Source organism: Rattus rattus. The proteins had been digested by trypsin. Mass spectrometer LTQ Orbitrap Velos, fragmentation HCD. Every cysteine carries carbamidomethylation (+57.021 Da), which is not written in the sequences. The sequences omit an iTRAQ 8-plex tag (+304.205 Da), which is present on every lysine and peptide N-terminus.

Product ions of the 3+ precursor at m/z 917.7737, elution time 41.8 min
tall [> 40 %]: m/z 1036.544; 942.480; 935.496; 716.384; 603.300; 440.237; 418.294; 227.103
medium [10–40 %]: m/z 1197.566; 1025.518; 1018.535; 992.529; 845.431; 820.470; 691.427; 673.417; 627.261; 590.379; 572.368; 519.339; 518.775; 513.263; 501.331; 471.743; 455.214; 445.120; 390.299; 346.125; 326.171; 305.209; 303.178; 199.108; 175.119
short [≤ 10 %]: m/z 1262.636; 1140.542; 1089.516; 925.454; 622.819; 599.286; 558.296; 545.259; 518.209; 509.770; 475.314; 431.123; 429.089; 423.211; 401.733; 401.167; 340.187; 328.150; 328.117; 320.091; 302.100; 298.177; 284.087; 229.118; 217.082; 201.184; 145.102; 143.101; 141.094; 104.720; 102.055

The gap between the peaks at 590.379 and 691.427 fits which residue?
Difference 101.048, in line with threonine (T) (residue mass 101.048).

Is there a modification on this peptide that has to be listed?
Yes. What should be reported: oxidation on M14.

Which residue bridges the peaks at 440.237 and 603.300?
The peaks are 163.063 apart, matching tyrosine (Y) with residue mass 163.063.

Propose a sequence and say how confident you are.
ITATEDTPEVEGDM(ox)PELYHQR
Assignment confidence: 99%

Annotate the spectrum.
102.06 -> Imm-E | 175.12 -> y1+ | 199.11 -> int TP | 217.08 -> int DT | 227.10 -> int PE | 229.12 -> int EV | 284.09 -> int EGD-H2O | 302.10 -> int EGD | 303.18 -> y2+ | 305.21 -> cleaved tag | 320.09 -> int GDM(ox) | 326.17 -> int PEV | 328.12 -> int TED-H2O | 328.15 -> int TPE | 340.19 -> int PEL | 346.13 -> int TED | 390.30 -> a1+ | 401.17 -> int VEGD | 418.29 -> b1+ | 423.21 -> y6++ | 440.24 -> y3+ | 455.21 -> int PEVE | 471.74 -> y7++ | 501.33 -> b2-H2O+ | 513.26 -> y8-CH4SO++ | 519.34 -> b2+ | 545.26 -> y8++ | 572.37 -> b3-H2O+ | 590.38 -> b3+ | 603.30 -> y4+ | 627.26 -> int PEVEGD | 673.42 -> b4-H2O+ | 691.43 -> b4+ | 716.38 -> y5+ | 820.47 -> b5+ | 845.43 -> y6+ | 925.45 -> y7-NH3+ | 935.50 -> b6+ | 942.48 -> y7+ | 1018.54 -> b7-H2O+ | 1025.52 -> y8-CH4SO+ | 1036.54 -> b7+ | 1089.52 -> y8+ | 1140.54 -> y9-CH4SO+ | 1197.57 -> y10-CH4SO+ | 1262.64 -> b9+

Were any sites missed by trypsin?
There are none.